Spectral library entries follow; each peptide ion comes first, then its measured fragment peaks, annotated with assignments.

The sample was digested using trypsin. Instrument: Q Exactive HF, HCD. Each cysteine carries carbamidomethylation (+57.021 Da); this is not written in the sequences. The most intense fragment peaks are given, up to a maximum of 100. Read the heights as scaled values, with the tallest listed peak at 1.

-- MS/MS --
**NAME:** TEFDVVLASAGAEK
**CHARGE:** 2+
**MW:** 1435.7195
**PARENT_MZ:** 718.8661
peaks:
> m/z:231.098 ab:1.000 ann:b2
> m/z:203.103 ab:0.830 ann:a2
> m/z:845.474 ab:0.774 ann:y9
> m/z:746.404 ab:0.736 ann:y8
> m/z:633.321 ab:0.573 ann:y7
> m/z:562.284 ab:0.385 ann:y6
> m/z:1206.641 ab:0.338 ann:y12
> m/z:493.193 ab:0.329 ann:b4
> m/z:1059.569 ab:0.285 ann:y11
> m/z:129.103 ab:0.226 ann:y1-H2O
> m/z:404.215 ab:0.219 ann:y4
> m/z:944.544 ab:0.213 ann:y10
> m/z:120.081 ab:0.198 ann:immonium F
> m/z:263.103 ab:0.187 ann:internal FD
> m/z:475.253 ab:0.180 ann:y5
> m/z:362.172 ab:0.157 ann:internal FDV
> m/z:193.098 ab:0.121
> m/z:143.119 ab:0.117
> m/z:271.141 ab:0.115
> m/z:147.114 ab:0.105 ann:y1
> m/z:592.261 ab:0.105 ann:b5
> m/z:185.093 ab:0.096
> m/z:175.120 ab:0.095
> m/z:564.269 ab:0.091 ann:a5
> m/z:721.358 ab:0.089
> m/z:347.192 ab:0.083 ann:y3
> m/z:574.244 ab:0.080
> m/z:140.071 ab:0.079
> m/z:378.167 ab:0.077 ann:b3
> m/z:276.157 ab:0.075 ann:y2
> m/z:1051.513 ab:0.073
> m/z:258.145 ab:0.071 ann:y2-H2O
> m/z:475.180 ab:0.071 ann:b4-H2O
> m/z:159.077 ab:0.070 ann:internal AS
> m/z:445.200 ab:0.065
> m/z:374.135 ab:0.065 ann:internal EFD-H2O
> m/z:168.066 ab:0.062
> m/z:184.109 ab:0.061
> m/z:392.146 ab:0.060 ann:internal EFD
> m/z:110.072 ab:0.058
> m/z:213.087 ab:0.056 ann:b2-H2O
> m/z:249.125 ab:0.055
> m/z:1114.617 ab:0.054
> m/z:1150.578 ab:0.054
> m/z:287.136 ab:0.050 ann:internal ASAG
> m/z:226.121 ab:0.050
> m/z:136.076 ab:0.049
> m/z:461.242 ab:0.046 ann:internal FDVV
> m/z:187.108 ab:0.043 ann:internal DV-CO
> m/z:314.174 ab:0.043 ann:internal DVV
> m/z:213.161 ab:0.042 ann:internal VL
> m/z:201.123 ab:0.042
> m/z:476.264 ab:0.042
> m/z:200.139 ab:0.042
> m/z:215.103 ab:0.040 ann:internal DV
> m/z:130.088 ab:0.040 ann:y1-NH3
> m/z:183.112 ab:0.039
> m/z:928.576 ab:0.038
> m/z:235.111 ab:0.038
> m/z:988.540 ab:0.037
> m/z:544.275 ab:0.037 ann:y6-H2O
> m/z:691.331 ab:0.037 ann:b6
> m/z:171.149 ab:0.037 ann:internal VV-CO
> m/z:673.322 ab:0.036 ann:b6-H2O
> m/z:240.137 ab:0.036
> m/z:259.109 ab:0.036
> m/z:285.147 ab:0.035
> m/z:223.110 ab:0.035
> m/z:644.314 ab:0.034
> m/z:334.174 ab:0.034
> m/z:547.247 ab:0.034
> m/z:1441.714 ab:0.033
> m/z:173.129 ab:0.033
> m/z:1215.682 ab:0.032
> m/z:199.146 ab:0.031 ann:internal VV
> m/z:600.297 ab:0.031
> m/z:827.453 ab:0.031
> m/z:772.388 ab:0.030
> m/z:732.383 ab:0.030
> m/z:216.101 ab:0.030
> m/z:197.130 ab:0.030
> m/z:491.214 ab:0.029 ann:internal EFDV
> m/z:204.136 ab:0.029
> m/z:228.137 ab:0.029
> m/z:999.593 ab:0.029
> m/z:358.174 ab:0.028
> m/z:187.072 ab:0.028
> m/z:771.885 ab:0.028
> m/z:215.141 ab:0.027
> m/z:728.389 ab:0.027 ann:y8-H2O
> m/z:487.214 ab:0.027
> m/z:292.141 ab:0.027
> m/z:473.200 ab:0.027
> m/z:427.255 ab:0.027 ann:internal DVVL
> m/z:463.220 ab:0.026
> m/z:227.496 ab:0.025
> m/z:427.183 ab:0.025
> m/z:1188.637 ab:0.025 ann:y12-H2O
> m/z:171.113 ab:0.025
> m/z:360.154 ab:0.025 ann:b3-H2O
Conf.: 99%